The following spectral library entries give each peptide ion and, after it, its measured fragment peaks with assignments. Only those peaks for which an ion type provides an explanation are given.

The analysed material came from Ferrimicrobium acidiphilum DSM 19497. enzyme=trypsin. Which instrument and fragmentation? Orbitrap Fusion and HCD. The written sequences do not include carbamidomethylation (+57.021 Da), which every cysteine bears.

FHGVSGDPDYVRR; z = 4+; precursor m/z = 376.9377
136.076[0.09] = Imm-Y
175.119[0.13] = y1
269.147[0.10] = y6^3
285.136[0.19] = b2
297.180[0.33] = y4^2
342.159[0.16] = b3
354.694[0.09] = y5^2
394.700[0.10] = y6-NH3^2
403.221[1.00] = y6^2
567.269[0.08] = b6-H2O
585.276[0.10] = b6
691.357[0.12] = y5-NH3
Probability correct: 99%